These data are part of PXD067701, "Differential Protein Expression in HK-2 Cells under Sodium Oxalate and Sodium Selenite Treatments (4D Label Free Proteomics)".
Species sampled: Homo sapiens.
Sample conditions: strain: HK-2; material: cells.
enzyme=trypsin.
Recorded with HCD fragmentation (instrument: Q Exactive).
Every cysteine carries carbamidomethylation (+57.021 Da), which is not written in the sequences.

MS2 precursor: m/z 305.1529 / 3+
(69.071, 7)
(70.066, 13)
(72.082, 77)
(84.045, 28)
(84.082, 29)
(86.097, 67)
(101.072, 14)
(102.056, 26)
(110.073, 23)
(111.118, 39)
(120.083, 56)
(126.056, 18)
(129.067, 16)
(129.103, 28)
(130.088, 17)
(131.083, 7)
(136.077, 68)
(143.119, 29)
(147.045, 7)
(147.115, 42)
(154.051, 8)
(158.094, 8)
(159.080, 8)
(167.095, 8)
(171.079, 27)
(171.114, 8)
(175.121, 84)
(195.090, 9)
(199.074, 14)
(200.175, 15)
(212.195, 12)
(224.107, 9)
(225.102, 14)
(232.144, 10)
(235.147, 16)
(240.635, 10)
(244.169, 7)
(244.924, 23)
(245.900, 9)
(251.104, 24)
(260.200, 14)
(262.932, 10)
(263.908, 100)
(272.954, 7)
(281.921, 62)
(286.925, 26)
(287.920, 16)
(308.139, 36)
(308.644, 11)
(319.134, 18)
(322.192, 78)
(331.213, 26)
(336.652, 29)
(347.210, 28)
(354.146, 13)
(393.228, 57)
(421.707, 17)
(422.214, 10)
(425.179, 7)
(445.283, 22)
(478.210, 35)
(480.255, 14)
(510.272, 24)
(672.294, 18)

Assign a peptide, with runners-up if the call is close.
{"AGLGHGMDR": "firm"}

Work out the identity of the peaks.
175.121: y1
86.097: immonium L/I
308.139: y5++
478.210: y4
336.652: y6++
110.073: immonium H
672.294: y6
421.707: y8++
129.067: b2
101.072: a2
158.094: y1-NH3

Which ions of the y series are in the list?
y1, y4, y5, y6 and y8.

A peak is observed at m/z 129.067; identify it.
The peak at m/z 129.067 is assigned to b2, which represents the first 2 residues (AG), charge 1+.